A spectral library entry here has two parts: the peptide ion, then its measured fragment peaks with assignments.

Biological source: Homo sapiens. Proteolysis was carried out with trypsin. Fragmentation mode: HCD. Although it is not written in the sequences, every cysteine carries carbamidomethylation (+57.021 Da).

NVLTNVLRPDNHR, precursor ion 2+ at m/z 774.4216
- 110.07;20 imm. H
- 157.11;27 y1-H2O
- 158.09;31 y1-NH3
- 169.10;21
- 175.12;513 y1
- 186.12;221 a2
- 214.12;185 b2
- 252.11;22 internal NH
- 312.18;83 y2
- 327.20;86 b3
- 409.19;78 y3-NH3
- 426.22;997 y3
- 428.25;47 b4
- 503.78;24 y8^2
- 524.29;21
- 552.29;23 y9-NH3^2
- 560.80;34 y9^2
- 611.32;25 y10^2
- 620.29;32 y5-H2O
- 621.27;40 y5-NH3
- 624.33;36 b6-NH3
- 638.30;255 y5
- 641.36;69 b6
- 659.35;46 y11-NH3^2
- 667.86;51 y11^2
- 673.37;21
- 687.37;25 b12^2
- 695.88;20
- 722.40;21
- 734.35;20
- 735.90;33
- 744.41;136
- 752.41;100
- 752.90;44
- 754.44;21 b7
- 756.90;68
- 757.39;94
- 765.41;410 precursor-H2O^2
- 765.91;999 precursor-NH3^2
- 777.37;69 y6-NH3
- 847.45;28
- 890.46;107 y7-NH3
- 893.52;25 b8-NH3
- 907.48;20 y7
- 910.54;152 b8
- 989.52;38 y8-NH3
- 1024.61;23
- 1025.60;24
- 1050.63;26
- 1103.57;68 y9-NH3
- 1105.59;33 b10-NH3
- 1122.62;853 b10
- 1161.60;29
- 1187.59;22
- 1204.61;107 y10-NH3
- 1221.63;22 y10
- 1236.66;89 b11
- 1274.68;27
- 1317.70;76 y11-NH3
- 1345.73;83 a12
- 1346.71;27
- 1356.68;33
- 1373.72;370 b12
- 1391.72;46
Assignment confidence: almost certain, 99%